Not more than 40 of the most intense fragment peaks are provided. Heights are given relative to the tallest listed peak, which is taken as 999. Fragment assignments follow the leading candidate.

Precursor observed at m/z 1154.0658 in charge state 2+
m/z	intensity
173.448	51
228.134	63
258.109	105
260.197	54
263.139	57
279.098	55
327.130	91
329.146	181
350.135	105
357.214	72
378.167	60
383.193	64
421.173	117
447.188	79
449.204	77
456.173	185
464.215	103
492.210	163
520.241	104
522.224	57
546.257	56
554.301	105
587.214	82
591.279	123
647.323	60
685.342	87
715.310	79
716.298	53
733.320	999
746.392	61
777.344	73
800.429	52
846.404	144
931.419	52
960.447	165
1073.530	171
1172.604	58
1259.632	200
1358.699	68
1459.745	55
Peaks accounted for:
y4	522.22
y6 +PN	733.32
y7 +L	846.40
y8 +N	960.45
y9 +I	1073.53
y10 +V	1172.60
y11 +S	1259.63
y12 +V	1358.70
y13 +T	1459.75
b4	329.15
b5 +Y	492.21
b6 +V	591.28
b8 +AD	777.34
y6-18	715.31
y6-17	716.30
b10-18	931.42
a5	464.22
internal IN	228.13
internal AAD	258.11
internal YV	263.14
internal DY	279.10
internal PND	327.13
internal ADY	350.14
internal DYV	378.17
internal AADY	421.17
internal ADYV	449.20
internal PNDE	456.17
internal PNDEM	587.21
Interpretation: AAADYVADATVSVINLPNDEMK 0.99
Formula: C99H159N25O36S
Theoretical neutral mass: 2306.1100 Da
Intensity explained: 82%
Bonds covered: 13 of 21
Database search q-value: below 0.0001
Taxon: Fusobacterium nucleatum
Order taken from the database: A1-D4, A7-D8, P17-N18, D19-K22

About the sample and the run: The analysed material came from Fusobacterium nucleatum subsp. nucleatum ATCC 23726. Conditions of this sample: strain: ATCC 23726; material: cells; genome: NZ_CP028109.1. The digestion used trypsin. The spectra come from Orbitrap Fusion, and fragmentation was by HCD.